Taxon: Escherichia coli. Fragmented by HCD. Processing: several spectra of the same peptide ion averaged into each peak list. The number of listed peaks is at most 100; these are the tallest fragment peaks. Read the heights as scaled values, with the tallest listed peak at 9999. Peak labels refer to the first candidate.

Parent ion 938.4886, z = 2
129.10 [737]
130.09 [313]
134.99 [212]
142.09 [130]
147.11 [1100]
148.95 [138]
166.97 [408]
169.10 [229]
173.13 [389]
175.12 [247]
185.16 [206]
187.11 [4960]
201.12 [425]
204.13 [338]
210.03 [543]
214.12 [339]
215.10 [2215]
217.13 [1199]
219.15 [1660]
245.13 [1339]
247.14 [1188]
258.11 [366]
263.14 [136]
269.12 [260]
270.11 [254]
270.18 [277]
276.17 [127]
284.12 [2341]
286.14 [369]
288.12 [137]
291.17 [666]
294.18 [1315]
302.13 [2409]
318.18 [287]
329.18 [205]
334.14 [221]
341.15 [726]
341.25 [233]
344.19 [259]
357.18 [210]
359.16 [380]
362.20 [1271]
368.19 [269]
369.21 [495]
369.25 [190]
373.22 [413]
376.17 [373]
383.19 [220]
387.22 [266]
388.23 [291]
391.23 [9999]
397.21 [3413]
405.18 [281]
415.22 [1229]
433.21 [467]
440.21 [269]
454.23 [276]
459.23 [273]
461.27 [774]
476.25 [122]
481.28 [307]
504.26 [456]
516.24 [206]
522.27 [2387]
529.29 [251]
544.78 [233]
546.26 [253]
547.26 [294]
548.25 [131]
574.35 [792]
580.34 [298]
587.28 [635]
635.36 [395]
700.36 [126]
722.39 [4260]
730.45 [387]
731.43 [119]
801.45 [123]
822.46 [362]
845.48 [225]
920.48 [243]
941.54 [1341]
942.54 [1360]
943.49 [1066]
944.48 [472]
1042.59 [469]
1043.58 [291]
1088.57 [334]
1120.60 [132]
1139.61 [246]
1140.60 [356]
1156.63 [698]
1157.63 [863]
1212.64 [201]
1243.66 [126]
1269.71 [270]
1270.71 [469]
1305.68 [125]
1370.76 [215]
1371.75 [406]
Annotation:
- 147.11: y1
- 204.13: y2
- 291.17: y3
- 362.20: y4
- 461.27: y5
- 574.35: y6
- 730.45: y8
- 845.48: y9
- 942.54: y10
- 1043.58: y11
- 722.39: y15++
- 247.14: b2
- 318.18: b3
- 433.21: b4
- 129.10: y1-H2O
- 130.09: y1-NH3
- 187.11: y2-NH3
- 344.19: y4-H2O
- 1140.60: y12-H2O
- 587.28: b6-H2O
- 700.36: b7-H2O
- 219.15: a2
- 258.11: int. ADA
- 270.11: int. PN[Deamidated]G
- 270.18: int. GVL
- 286.14: int. VAD
- 288.12: int. DAT
- 357.18: int. VADA
- 359.16: int. ADAT
- 369.25: int. GVLV
Leading candidate: FVADATIN[Deamidated]TPN[Deamidated]GVLVASGK [very strong, 99%]
Mods: deamidation on N8 and deamidation on N11
Elemental formula: C83H134N20O29
Calculated monoisotopic mass: 1874.9626 Da
Share of listed intensity explained: 34%
Source protein: Ribosome-associated inhibitor A (raiA, P0AD49)
Position in protein: 48-66
Order not shown by the fragments: F1-V2, A5-N8, G12-V13